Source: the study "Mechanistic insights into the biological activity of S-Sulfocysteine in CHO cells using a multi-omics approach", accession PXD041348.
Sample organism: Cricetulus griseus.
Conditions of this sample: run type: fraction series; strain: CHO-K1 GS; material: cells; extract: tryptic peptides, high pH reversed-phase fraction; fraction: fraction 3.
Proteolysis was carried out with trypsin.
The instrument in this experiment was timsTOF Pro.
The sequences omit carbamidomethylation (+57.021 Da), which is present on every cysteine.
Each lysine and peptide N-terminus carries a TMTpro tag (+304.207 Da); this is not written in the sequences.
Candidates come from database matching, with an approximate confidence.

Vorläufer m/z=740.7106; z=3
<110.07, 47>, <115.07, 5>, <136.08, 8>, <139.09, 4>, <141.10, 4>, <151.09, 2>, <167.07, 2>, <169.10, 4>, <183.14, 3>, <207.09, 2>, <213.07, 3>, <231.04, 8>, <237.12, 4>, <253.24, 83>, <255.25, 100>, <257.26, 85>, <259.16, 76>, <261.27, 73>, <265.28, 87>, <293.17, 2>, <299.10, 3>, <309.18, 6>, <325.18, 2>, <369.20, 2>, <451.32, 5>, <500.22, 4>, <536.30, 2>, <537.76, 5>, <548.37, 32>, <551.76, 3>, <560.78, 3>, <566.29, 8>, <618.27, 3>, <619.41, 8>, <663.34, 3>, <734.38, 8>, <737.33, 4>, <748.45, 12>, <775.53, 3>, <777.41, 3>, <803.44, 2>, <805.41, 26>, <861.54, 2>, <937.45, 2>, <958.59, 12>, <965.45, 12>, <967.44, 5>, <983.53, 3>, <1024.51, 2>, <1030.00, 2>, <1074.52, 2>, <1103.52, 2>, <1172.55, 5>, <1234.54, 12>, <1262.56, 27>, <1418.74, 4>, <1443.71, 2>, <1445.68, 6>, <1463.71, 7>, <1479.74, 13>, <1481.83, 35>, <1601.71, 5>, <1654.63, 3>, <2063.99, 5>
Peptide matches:
  TCPAACHCPLEAPK - 0.99
Chemical formula: C82[13C]14H156N22[15N]4O27S3
Monoisotopic mass: 2219.1146 Da
Share of listed intensity explained: 20%
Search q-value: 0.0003
Cleavage: one end was not made by the enzyme
Fragment annotation: 110.07 Imm-H, 451.32 y1, 548.37 y2, 551.76 b7++, 566.29 b2, 619.41 y3, 663.34 b3, 734.38 b4, 748.45 y4, 805.41 b5, 861.54 y5, 937.45 a6, 958.59 y6, 965.45 b6, 1601.71 b11